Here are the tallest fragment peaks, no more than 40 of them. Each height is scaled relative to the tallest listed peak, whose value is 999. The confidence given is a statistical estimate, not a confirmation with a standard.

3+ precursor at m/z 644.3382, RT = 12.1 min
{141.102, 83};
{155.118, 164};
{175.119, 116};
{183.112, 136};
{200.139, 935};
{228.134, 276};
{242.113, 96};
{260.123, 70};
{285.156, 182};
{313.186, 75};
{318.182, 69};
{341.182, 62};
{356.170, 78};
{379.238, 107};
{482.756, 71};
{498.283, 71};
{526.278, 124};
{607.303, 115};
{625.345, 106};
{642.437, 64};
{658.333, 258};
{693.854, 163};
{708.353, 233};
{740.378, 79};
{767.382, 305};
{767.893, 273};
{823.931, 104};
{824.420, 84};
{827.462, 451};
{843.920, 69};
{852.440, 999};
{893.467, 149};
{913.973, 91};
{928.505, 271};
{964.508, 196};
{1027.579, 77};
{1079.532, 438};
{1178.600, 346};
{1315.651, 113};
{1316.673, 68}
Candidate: NIGIFAHVDAGKTTTTER
Probability: 99%
Mods: none; Theoretical neutral mass: 1929.9908 Da; Precursor mass error: +1.0 ppm; Cleavages seen: 12 of 17; Neutral mass: 1929.993 Da; Residues the ladder does not order: N1-I2, G11-K12, T14-E17
Labelled peaks:
175.119,y1
200.139,a2
228.134,b2
285.156,b3
318.182,internal-GIF
356.170,internal-FAH
482.756,y9++
607.303,y5
658.333,y12++
693.854,y13++
708.353,y6
767.382,y14++
823.931,y15++
843.920,y16-NH3++
852.440,y16++
893.467,y8
964.508,y9
1079.532,y10
1178.600,y11
1315.651,y12

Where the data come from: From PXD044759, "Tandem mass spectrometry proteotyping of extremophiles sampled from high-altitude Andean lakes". Sample conditions: organism: unclassified Chromatiaceae bacterium; strain: isolate SS13; material: cells. The digest was prepared with trypsin. Measured on Q Exactive HF.